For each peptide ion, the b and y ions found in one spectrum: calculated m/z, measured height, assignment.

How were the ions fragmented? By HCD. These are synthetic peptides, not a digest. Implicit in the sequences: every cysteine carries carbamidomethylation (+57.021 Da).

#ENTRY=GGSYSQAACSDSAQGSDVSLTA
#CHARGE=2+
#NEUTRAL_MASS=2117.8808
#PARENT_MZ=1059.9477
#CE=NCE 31
m/e        rel. int.  Annotation
191.103    100        y2
202.082    6          b3
304.187    19         y3
365.146    9          b4
391.219    18         y4
452.178    24         b5
490.287    3          y5
580.236    18         b6
651.273    34         b7
692.346    1          y7
722.310    54         b8
749.368    1          y8
877.426    11         y9
882.341    34         b9
948.463    3          y10
969.373    8          b10
1035.495   1          y11
1084.400   12         b11
1150.522   1          y12
1171.432   10         b12
1237.554   4          y13
1242.469   12         b13
1370.528   4          b14
1397.585   6          y14
1427.549   5          b15
1514.581   5          b16
1629.608   9          b17
1667.718   1          y17
1728.677   2          b18
1815.709   2          b19
1928.793   1          b20

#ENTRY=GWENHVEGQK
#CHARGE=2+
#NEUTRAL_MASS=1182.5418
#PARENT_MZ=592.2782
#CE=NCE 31
m/e        rel. int.  Annotation
147.113    29         y1
244.108    36         b2
275.171    2          y2
332.193    100        y3
373.151    2          b3
406.206    6          y7²⁺
426.685    1          b7²⁺
461.235    15         y4
470.728    5          y8²⁺
487.194    1          b4
519.225    1          b9²⁺
560.304    11         y5
563.767    6          y9²⁺
624.253    4          b5
697.363    11         y6
723.321    11         b6
811.406    17         y7
852.363    4          b7
909.385    4          b8
940.448    17         y8
1037.443   3          b9
1126.528   1          y9

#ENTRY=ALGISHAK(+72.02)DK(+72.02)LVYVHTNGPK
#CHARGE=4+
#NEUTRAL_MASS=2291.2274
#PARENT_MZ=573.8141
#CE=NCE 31
m/e        rel. int.  Annotation
147.113    30         y1
185.128    100        b2
208.119    4          y4²⁺
242.150    27         b3
244.166    68         y2
284.164    6          b8³⁺
301.187    3          y3
327.172    18         y6²⁺
355.234    3          b4
376.706    4          y7²⁺
458.238    39         y8²⁺
483.256    18         b9²⁺
514.284    1          b13³⁺
548.298    14         y13³⁺
564.314    17         y10²⁺
617.664    6          y15³⁺
646.674    21         y16³⁺
653.337    52         y6
664.372    3          y11²⁺
684.369    7          y17³⁺
689.390    7          b12²⁺
703.376    99         y18³⁺
741.071    1          y19³⁺
752.405    34         y7
857.462    18         y14²⁺
915.468    79         y8
925.992    1          y15²⁺
965.505    4          b9
969.508    3          y16²⁺
1014.537   31         y9
1127.621   10         y10
1442.764   6          y12